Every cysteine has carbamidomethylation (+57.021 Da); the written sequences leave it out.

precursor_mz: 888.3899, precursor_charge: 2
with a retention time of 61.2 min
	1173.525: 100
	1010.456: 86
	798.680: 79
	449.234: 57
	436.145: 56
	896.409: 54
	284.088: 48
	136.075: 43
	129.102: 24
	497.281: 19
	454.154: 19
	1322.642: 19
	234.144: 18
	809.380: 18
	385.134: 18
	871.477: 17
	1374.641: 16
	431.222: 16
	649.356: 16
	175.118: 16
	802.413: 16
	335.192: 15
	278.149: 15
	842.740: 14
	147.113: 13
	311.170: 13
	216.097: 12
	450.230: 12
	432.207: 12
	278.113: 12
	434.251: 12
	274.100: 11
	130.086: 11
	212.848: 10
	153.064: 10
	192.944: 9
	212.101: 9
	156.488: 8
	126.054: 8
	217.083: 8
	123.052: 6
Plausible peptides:
1. EGDTSLYNSCSINTSK, high, 99%
Theoretical neutral mass: 1774.7680 Da; Error: -1.5 ppm; Matched intensity: 61%; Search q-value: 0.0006; From protein: Flavin-containing monooxygenase (MEDL_14074, A0A8S3QUC0); Observed mass: 1774.765 Da
Assigned peaks: y10 = 1173.525, y9 = 1010.456, y4 = 449.234, y8 = 896.409, b3-H2O = 284.088, imm. Y = 136.075, y1-H2O = 129.102, y2 = 234.144, y7 = 809.380, b4-H2O = 385.134, y4-H2O = 431.222, y6 = 649.356, y3 = 335.192, y1 = 147.113, int(NT) = 216.097, y4-NH3 = 432.207, int(YN) = 278.113, a3 = 274.100, y1-NH3 = 130.086, int(DT) = 217.083

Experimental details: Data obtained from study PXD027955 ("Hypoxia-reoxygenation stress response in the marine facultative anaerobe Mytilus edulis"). The sample was prepared from Mytilus edulis. Sample details: material: digestive gland mitochondria; extract: phosphoprotein enrichment; treatment: normoxic control. Proteins were digested with trypsin. The data come from Q Exactive.